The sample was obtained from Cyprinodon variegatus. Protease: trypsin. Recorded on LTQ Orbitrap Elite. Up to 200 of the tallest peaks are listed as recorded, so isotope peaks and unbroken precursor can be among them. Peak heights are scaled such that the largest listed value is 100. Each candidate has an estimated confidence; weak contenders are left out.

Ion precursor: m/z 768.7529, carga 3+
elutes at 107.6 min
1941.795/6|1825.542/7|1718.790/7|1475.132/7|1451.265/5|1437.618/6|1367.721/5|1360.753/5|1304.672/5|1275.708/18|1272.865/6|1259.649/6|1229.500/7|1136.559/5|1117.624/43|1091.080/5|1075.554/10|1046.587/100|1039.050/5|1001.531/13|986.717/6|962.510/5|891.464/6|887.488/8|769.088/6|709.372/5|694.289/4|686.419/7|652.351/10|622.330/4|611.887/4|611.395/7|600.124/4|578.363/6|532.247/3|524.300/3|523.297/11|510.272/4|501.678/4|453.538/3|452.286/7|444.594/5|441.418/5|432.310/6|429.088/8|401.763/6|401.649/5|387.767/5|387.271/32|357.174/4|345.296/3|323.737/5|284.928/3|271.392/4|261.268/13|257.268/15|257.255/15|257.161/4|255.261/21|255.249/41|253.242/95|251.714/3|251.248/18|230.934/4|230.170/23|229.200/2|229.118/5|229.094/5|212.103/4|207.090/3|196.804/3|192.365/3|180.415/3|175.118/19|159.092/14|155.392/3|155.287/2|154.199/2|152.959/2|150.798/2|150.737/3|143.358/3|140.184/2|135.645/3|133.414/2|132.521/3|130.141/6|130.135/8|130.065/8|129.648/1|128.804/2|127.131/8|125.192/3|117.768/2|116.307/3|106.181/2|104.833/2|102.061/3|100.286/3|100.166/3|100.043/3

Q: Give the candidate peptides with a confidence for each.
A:
1. [TMT6plex]-K[TMT6plex]SQEDAWNNSAIDLVR (confidence 99%)

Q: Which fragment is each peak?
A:
* 127.131 = tag reporter
* 130.135 = tag reporter
* 130.141 = tag reporter
* 159.092 = immonium W
* 175.118 = y1
* 230.170 = whole tag
* 257.161 = y2-NH3
* 387.271 = y3
* 401.763 = b3²⁺
* 652.351 = b7²⁺
* 686.419 = y6
* 709.372 = b8²⁺
* 887.488 = y8
* 1001.531 = y9
* 1046.587 = b5
* 1117.624 = b6

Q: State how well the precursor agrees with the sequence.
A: Calculated m/z 768.7498 implies an error of +4.0 ppm.

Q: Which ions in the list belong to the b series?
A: b3, b5, b6, b7 and b8.